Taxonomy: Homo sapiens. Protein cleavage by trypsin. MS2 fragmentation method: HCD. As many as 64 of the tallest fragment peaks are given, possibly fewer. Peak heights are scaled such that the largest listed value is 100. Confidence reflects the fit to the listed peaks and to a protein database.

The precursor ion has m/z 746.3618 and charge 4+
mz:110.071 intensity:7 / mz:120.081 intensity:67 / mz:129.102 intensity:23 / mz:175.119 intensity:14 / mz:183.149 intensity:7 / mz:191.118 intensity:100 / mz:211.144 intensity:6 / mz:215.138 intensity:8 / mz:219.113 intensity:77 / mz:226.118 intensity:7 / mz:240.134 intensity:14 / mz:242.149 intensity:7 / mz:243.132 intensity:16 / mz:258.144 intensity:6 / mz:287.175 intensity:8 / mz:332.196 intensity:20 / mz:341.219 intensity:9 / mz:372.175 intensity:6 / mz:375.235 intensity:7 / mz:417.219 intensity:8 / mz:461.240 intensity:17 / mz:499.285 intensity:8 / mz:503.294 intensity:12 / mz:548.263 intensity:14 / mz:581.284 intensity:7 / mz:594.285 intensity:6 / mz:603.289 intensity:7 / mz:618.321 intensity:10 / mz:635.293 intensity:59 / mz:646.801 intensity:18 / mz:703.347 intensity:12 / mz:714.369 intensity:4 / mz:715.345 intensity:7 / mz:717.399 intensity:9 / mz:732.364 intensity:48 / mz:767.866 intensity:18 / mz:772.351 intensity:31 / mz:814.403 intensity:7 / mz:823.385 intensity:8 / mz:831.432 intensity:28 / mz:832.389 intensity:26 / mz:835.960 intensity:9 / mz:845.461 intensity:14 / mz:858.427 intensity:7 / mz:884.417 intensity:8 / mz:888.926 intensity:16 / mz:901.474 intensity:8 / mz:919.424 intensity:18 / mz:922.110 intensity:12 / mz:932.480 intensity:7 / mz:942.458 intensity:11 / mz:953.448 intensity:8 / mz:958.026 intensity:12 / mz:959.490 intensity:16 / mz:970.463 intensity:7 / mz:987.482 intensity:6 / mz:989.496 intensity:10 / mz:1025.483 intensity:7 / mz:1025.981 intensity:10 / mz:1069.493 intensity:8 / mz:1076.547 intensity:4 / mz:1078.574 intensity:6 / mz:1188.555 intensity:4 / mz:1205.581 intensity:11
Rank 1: AFLEKQQSGSELEELMNKFHSMNQR with an M+1 precursor (prob. 90%)
Mods: none
Calculated monoisotopic mass: 2980.4171 Da
Bond coverage: 20 of 24
From protein: Epidermal growth factor receptor kinase substrate 8-like protein 2 (EPS8L2, Q9H6S3)
Protein's organism: Homo sapiens
Neutral mass: 2981.418 Da (M+1 peak)
Assigned peaks: a2 at 191.118 | b2 at 219.113 | imm F at 120.081 | y5 at 635.293 | y6 at 772.351 | y13^2+ at 832.389 | b3 at 332.196 | y7 at 919.424 | y12^2+ at 767.866 | y10^2+ at 646.801 | b4 at 461.240 | y14^2+ at 888.926 | int(LE) at 243.132 | int(EK-H2O) at 240.134 | b7 at 845.461 | y4 at 548.263 | y1 at 175.119 | y11^2+ at 703.347 | b11 at 1205.581 | b9 at 989.496 | y17^2+ M+1 at 1025.981 | b6 at 717.399 | y13-H2O^2+ at 823.385 | int(LE-CO) at 215.138 | y15^2+ at 953.448 | y3 at 417.219 | int(LEKQ) at 499.285 | b8 at 932.480 | imm H at 110.071 | b11^2+ at 603.289 | b13-H2O^2+ at 715.345 | y17^2+ at 1025.483 | y9^2+ at 581.284 | int(EK) at 258.144 | int(ELE) at 372.175 | b11-H2O^2+ at 594.285 | b11-NH3 at 1188.555 | b10 at 1076.547